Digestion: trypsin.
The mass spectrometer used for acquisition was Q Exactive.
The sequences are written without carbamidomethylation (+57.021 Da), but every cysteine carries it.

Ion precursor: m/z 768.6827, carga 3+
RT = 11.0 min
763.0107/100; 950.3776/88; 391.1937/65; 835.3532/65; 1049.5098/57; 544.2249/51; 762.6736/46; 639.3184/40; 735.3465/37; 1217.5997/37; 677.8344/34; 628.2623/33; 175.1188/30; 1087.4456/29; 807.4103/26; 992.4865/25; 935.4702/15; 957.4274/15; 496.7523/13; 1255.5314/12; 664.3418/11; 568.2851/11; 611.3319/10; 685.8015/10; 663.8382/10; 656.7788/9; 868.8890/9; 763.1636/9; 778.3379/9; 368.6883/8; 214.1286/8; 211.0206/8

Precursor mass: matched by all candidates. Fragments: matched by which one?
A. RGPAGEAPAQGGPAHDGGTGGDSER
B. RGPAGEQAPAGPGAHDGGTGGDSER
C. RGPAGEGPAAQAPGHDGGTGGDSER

A (RGPAGEAPAQGGPAHDGGTGGDSER). How many b and y ions match? 24 for A, 18 for B and 17 for C.

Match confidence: 0.99
Ion assignments:
precursor-NH3^3+: 763.0107
y10: 950.3776
y3: 391.1937
y9: 835.3532
b12: 1049.5098
y11^2+: 544.2249
precursor-H2O^3+: 762.6736
b7: 639.3184
b16^2+: 735.3465
b14: 1217.5997
b15^2+: 677.8344
y13^2+: 628.2623
y1: 175.1188
y11: 1087.4456
b9: 807.4103
b11: 992.4865
b10: 935.4702
b22^2+: 957.4274
b11^2+: 496.7523
y13: 1255.5314
b6: 568.2851
y14^2+: 656.7788
y19^2+: 868.8890
y8: 778.3379
b8^2+: 368.6883
b2: 214.1286